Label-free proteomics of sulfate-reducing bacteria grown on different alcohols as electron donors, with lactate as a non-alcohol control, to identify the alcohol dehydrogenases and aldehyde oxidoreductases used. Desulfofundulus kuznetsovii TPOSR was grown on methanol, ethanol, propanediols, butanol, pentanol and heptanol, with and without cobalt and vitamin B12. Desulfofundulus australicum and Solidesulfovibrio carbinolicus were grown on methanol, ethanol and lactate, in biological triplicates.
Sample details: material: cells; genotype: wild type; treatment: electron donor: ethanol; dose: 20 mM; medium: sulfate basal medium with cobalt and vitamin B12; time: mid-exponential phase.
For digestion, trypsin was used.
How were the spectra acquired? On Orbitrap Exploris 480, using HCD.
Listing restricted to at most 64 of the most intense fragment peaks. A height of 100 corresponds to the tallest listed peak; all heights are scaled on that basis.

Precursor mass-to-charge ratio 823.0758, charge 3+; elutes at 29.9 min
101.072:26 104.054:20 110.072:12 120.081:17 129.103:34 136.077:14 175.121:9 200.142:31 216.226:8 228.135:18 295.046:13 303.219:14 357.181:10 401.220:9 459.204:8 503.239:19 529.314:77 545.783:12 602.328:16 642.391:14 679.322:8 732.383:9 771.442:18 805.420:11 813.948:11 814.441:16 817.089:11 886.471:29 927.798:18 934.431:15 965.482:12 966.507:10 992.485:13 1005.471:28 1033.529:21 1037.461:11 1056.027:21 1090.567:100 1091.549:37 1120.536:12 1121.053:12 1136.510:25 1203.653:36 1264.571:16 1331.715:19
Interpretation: NLEKDGYNAMQIGFDEIPERK 0.99
Modified residues: none | Molecular formula: C107H167N29O36S | Bond coverage: 13 of 20 | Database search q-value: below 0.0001 | Protein match: Large ribosomal subunit protein uL3 (rplC, A0A4P6HMJ8) | Observed mass: 2466.206 Da | Residues whose order the peaks leave open: N1-L2, K4-N8, P18-E19, R20-K21
Labelled peaks: 1090.567 y9; 529.314 y4; 1203.653 y10; 129.103 y1-H2O; 200.142 a2; 886.471 y7; 1005.471 b9; 101.072 imm(Q); 1136.510 b10; 1056.027 y18++; 1033.529 y8; 104.054 imm(M); 1331.715 y11; 503.239 b9++; 228.135 b2; 771.442 y6; 120.081 imm(F); 602.328 y10++; 1264.571 b11; 934.431 b8; 303.219 y2; 136.077 imm(Y); 642.391 y5; 1120.536 y19++; 545.783 y9++; 357.181 b3; 459.204 b8-NH3++